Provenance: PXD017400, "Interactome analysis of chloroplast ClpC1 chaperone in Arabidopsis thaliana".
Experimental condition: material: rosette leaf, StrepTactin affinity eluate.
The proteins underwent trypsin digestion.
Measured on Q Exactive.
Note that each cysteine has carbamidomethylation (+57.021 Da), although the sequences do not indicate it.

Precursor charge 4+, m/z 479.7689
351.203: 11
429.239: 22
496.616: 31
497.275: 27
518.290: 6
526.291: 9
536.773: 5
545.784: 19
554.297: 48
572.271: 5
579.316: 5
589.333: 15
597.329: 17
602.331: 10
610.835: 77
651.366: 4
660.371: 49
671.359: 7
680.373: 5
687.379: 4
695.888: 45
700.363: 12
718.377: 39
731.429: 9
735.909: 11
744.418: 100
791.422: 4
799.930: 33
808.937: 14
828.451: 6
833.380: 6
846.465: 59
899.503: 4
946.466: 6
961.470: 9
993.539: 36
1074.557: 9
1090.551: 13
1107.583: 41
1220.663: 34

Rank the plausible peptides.
ISVEPAVLNFKEANEKK
Confidence: 99%

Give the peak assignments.
429.239 -> b4; 496.616 -> y13+++; 497.275 -> y8++; 518.290 -> y4; 526.291 -> b5; 545.784 -> y9-NH3++; 554.297 -> y9++; 579.316 -> b6-H2O; 589.333 -> y5; 597.329 -> b6; 602.331 -> y10-NH3++; 610.835 -> y10++; 651.366 -> y11-H2O++; 660.371 -> y11++; 687.379 -> y12-NH3++; 695.888 -> y12++; 700.363 -> y6-H2O; 718.377 -> y6; 735.909 -> y13-NH3++; 744.418 -> y13++; 799.930 -> y14-H2O++; 808.937 -> y14++; 828.451 -> y7-H2O; 846.465 -> y7; 993.539 -> y8; 1090.551 -> y9-NH3; 1107.583 -> y9; 1220.663 -> y10

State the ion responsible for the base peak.
The peak at m/z 744.418 is assigned to y13++, which represents the last 13 residues (PAVLNFKEANEKK), charge 2+.

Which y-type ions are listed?
y4, y5, y6, y7, y8, y9, y10, y11, y12, y13 and y14.

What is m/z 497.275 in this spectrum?
The signal at m/z 497.275 is annotated y8++: the last 8 residues (FKEANEKK), charge 2+.